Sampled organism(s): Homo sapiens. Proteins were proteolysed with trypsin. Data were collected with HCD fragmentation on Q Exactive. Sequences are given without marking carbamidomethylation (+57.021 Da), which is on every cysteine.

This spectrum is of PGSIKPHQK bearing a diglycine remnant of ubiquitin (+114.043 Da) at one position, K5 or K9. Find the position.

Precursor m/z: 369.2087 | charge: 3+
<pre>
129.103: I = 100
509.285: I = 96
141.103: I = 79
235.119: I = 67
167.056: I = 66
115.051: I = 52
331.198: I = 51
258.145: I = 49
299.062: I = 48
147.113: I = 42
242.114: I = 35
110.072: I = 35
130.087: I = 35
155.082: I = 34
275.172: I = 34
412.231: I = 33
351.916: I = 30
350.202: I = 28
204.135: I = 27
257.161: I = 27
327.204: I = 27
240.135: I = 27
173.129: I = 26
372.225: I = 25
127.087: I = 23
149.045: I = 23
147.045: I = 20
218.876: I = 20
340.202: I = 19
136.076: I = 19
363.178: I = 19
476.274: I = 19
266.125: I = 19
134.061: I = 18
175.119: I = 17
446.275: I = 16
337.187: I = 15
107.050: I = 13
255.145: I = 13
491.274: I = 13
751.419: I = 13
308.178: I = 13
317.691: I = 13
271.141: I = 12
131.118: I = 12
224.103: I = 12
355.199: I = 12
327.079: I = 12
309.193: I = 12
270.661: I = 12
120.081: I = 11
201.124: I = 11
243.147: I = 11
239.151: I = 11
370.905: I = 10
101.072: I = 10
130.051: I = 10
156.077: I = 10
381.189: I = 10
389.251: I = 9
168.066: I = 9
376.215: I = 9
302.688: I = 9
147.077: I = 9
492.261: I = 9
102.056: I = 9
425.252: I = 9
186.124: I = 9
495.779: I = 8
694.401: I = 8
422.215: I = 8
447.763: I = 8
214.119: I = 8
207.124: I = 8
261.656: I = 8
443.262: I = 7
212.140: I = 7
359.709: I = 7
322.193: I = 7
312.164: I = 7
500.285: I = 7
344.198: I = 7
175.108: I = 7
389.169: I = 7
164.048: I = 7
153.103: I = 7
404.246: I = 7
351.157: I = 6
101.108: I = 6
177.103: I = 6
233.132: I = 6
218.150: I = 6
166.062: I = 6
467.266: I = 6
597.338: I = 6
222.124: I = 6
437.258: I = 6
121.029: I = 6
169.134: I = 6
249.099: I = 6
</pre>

Placement on K5 fits y1 at 147.113, y2 at 275.172 and y4 at 509.285; placement on K9 does not. The site is K5, that is, PGSIK[GG]PHQK.

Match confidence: 99%
Peak assignments: 129.103 (y1-H2O), 509.285 (y4), 258.145 (y2-NH3), 147.113 (y1), 242.114 (b3), 110.072 (immonium H), 130.087 (y1-NH3), 155.082 (b2), 275.172 (y2), 412.231 (y3), 257.161 (y2-H2O), 327.204 (a4), 127.087 (a2), 363.178 (internal PHQ), 476.274 (y7 2+), 337.187 (b4-H2O), 255.145 (y4 2+), 491.274 (y4-H2O), 751.419 (y5), 224.103 (b3-H2O), 355.199 (b4), 101.072 (immonium Q), 376.215 (y5 2+), 492.261 (y4-NH3), 425.252 (internal SIK[GG]-H2O), 495.779 (y8-H2O 2+), 214.119 (a3), 443.262 (internal SIK[GG]), 500.285 (internal GSIK[GG]), 101.108 (immonium K), 467.266 (y7-H2O 2+), 597.338 (b5)